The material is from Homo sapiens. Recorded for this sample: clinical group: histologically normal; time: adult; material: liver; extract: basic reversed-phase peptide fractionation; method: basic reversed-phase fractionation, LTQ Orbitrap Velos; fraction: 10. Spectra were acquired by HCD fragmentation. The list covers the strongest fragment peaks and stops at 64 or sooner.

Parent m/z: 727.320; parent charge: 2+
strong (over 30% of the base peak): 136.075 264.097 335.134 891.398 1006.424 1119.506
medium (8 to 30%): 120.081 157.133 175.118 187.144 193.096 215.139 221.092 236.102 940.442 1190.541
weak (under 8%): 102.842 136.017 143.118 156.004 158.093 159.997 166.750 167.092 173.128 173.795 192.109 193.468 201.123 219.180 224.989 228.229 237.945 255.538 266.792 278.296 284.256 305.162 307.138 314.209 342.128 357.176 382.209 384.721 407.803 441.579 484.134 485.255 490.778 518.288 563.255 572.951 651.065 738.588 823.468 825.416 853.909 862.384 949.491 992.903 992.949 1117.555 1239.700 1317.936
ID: [+43.0058]-GYALDYNEYFR (secure, 99%)
Elemental formula: C67H88N16O21 | Theoretical neutral mass: 1452.6310 Da
Labelled peaks:
immonium F	120.081
immonium Y	136.075
y1-NH3	158.093
y1	175.118
a2	236.102
b2	264.097
y2-NH3	305.162
a3	307.138
b3	335.134
y3	485.255
y6	891.398
y7	1006.424
y8	1119.506
y9	1190.541